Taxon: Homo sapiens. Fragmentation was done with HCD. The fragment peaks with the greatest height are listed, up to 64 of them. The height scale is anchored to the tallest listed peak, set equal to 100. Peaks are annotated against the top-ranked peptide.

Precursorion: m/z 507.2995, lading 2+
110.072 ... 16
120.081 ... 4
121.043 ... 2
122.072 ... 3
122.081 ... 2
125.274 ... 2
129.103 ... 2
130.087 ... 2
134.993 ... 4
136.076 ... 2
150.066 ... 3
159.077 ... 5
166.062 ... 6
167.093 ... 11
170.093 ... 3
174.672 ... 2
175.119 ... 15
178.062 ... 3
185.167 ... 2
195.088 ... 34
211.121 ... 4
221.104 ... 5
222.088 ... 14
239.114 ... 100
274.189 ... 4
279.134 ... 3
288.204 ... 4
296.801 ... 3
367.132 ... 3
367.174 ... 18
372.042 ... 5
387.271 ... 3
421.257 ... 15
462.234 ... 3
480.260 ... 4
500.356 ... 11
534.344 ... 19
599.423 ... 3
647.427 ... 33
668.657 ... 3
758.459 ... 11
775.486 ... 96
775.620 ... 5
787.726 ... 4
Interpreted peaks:
y(1)	175.119
y(2)	274.189
y(3)	421.257
y(4)	534.344
y(5)	647.427
y(6)	775.486
b(2)	239.114
b(3)	367.174
b(4)	480.260
y(6)-NH3	758.459
b(2)-H2O	221.104
a(2)	211.121
imm(H)	110.072
imm(F)	120.081
Top hit: THQLLFVR [99%]
Molecular formula: C47H76N14O11 | Error: +2.6 ppm | Matched intensity: 69% | Backbone bonds with an ion: 6 of 7 | Taxon: Homo sapiens | Measured neutral mass: 1012.584 Da